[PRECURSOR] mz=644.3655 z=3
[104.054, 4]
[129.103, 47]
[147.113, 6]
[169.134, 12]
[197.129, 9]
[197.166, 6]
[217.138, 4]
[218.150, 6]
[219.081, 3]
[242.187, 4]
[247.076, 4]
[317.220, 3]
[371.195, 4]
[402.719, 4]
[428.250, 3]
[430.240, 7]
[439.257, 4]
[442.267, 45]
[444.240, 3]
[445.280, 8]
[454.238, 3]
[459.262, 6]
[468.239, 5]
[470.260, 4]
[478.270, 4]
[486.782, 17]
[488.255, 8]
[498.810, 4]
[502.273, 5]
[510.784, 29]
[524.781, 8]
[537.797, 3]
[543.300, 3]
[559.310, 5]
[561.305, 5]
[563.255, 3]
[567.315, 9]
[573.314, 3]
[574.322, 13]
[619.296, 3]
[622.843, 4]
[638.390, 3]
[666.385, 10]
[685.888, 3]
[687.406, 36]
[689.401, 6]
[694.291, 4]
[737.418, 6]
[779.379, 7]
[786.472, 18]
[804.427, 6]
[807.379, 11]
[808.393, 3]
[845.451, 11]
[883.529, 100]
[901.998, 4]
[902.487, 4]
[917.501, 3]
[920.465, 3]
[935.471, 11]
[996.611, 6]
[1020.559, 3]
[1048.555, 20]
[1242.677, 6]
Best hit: KISTMKDMLPVLEQVAK
Estimated confidence: 0.99
Next best: n/a
Error: +6.0 ppm
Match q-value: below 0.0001
Protein: Chaperonin GroEL (groEL, Q72AL6)
Protein positions: 226-242
Taxon: Nitratidesulfovibrio vulgaris
Neutral mass: 1930.075 Da
Residues whose order the peaks leave open: S3-M5
Labelled peaks: 147.113 y1+, 218.150 y2+, 317.220 y3+, 445.280 y4+, 574.322 y5+, 687.406 y6+, 786.472 y7+, 883.529 y8+, 442.267 y8++, 996.611 y9+, 498.810 y9++, 1242.677 y11+, 685.888 y12++, 845.451 y15++, 901.998 y16++, 242.187 b2+, 561.305 b5+, 689.401 b6+, 804.427 b7+, 402.719 b7++, 935.471 b8+, 468.239 b8++, 1048.555 b9+, 524.781 b9++, 573.314 b10++, 622.843 b11++, 129.103 y1-H2O+, 428.250 y4-NH3+, 543.300 b5-H2O+, 1020.559 a9+, 169.134 PV-CO internal, 197.129 PV internal, 219.081 DM-CO internal, 247.076 DM internal, 371.195 LEQ internal, 439.257 PVLE internal, 470.260 VLEQ internal, 488.255 KDML internal, 567.315 PVLEQ internal, 666.385 PVLEQV internal, 104.054 M immonium

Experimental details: The study's record names Nitratidesulfovibrio vulgaris str. Hildenborough and Methanococcus maripaludis S2. Protein cleavage by trypsin. Instrument: Orbitrap Exploris 480; fragmentation: HCD.